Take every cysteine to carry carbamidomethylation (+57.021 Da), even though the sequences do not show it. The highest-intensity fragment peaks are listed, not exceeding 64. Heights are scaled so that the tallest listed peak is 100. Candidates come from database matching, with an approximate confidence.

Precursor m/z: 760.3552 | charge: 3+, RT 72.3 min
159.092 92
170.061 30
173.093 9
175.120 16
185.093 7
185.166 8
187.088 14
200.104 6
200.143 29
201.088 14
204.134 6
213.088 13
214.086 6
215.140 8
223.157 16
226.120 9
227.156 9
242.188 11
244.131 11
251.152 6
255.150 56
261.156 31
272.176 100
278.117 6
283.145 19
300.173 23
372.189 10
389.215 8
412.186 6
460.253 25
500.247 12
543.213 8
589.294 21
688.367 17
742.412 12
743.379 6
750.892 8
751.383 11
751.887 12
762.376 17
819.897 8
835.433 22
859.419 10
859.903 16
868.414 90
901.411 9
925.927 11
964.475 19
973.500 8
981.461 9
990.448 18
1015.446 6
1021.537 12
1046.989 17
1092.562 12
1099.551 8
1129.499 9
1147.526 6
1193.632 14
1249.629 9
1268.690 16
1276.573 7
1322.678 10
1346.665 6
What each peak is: 261.156 y(2), 389.215 y(3), 460.253 y(4), 589.294 y(5), 688.367 y(6), 835.433 y(7), 964.475 y(8), 1092.562 y(9), 1193.632 y(10), 1322.678 y(11), 762.376 y(13)^2+, 819.897 y(14)^2+, 868.414 y(15)^2+, 925.927 y(16)^2+, 990.448 y(17)^2+, 1046.989 y(18)^2+, 300.173 b(2), 244.131 y(2)-NH3, 372.189 y(3)-NH3, 859.419 y(15)-H2O^2+, 859.903 y(15)-NH3^2+, 901.411 b(15)-H2O^2+, 272.176 a(2), 173.093 internal EA-CO, 185.093 internal DP-CO, 200.104 internal AQ, 201.088 internal EA, 213.088 internal DP, 159.092 W immonium
Matches:
- WLEDPDSNETKEFVEAQNK (high)
Modified residues: none
Molecular formula: C99H147N25O37
Precursor mass error: +2.1 ppm
Explained intensity: 61%
Bonds covered: 16 of 18
Order not fixed by the main ion series: S7-N8, N18-K19

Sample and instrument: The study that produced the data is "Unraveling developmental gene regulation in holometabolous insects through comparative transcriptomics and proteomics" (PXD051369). Origin (species): Bombyx mori. Conditions of this sample: material: whole animal; time: pupa, day 3 post-pupation; stage: pupa. Cleaved with trypsin. Which instrument and fragmentation? Orbitrap Exploris 480 and HCD.